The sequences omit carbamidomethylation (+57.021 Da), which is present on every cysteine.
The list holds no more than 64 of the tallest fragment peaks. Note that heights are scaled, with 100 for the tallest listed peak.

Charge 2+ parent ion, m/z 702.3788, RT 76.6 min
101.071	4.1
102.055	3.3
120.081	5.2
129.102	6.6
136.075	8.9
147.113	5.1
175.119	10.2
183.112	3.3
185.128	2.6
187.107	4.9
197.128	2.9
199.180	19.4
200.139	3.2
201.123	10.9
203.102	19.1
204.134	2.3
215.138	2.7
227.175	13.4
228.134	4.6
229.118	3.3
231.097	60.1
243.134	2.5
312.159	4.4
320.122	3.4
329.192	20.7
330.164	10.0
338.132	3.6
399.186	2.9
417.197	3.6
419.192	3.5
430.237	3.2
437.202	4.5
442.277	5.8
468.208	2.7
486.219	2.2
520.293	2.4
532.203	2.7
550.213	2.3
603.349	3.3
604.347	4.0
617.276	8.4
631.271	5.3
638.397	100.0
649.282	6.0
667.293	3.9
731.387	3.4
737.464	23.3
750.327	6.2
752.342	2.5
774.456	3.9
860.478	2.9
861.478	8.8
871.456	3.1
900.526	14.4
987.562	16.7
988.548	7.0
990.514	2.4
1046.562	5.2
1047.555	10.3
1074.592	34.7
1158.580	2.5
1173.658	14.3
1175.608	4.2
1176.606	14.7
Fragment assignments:
  175.119 y_1
  329.192 y_3
  442.277 y_4
  638.397 y_6
  737.464 y_7
  900.526 y_8
  987.562 y_9
  1074.592 y_10
  1173.658 y_11
  231.097 b_2
  330.164 b_3
  417.197 b_4
  667.293 b_6
  399.186 b_4-H2O
  486.219 b_5-H2O
  649.282 b_6-H2O
  203.102 a_2
  187.107 internal-VS
  197.128 internal-VP
  201.123 internal-EV-CO
  229.118 internal-EV
  320.122 internal-SSY-H2O
  338.132 internal-SSY
  437.202 internal-VSSY
  102.055 E immonium
  136.075 Y immonium
Assignment: TEVSSYVPVLPGR (0.99)
Modifications: none
Formula: C63H102N16O20
Calculated mass: 1402.7456 Da
Precursor mass error: -1.8 ppm
Explained intensity: 67%
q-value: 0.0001
Precursor neutral mass: 1402.743 Da
Order not fixed by the main ion series: T1-E2, P8-V9, P11-G12

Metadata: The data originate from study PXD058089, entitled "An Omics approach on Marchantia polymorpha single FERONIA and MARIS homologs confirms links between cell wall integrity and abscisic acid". Organism of origin: Marchantia polymorpha. Recorded for this sample: run type: fraction series; material: thallus with rhizoids; pooled conditions: Tak-1, Tak-2, Mpfer-1, Mpmri-1; extract: strong cation exchange fractionation; fraction: SCX fraction 5. Digestion protease: trypsin. Acquisition: HCD on Q Exactive Plus.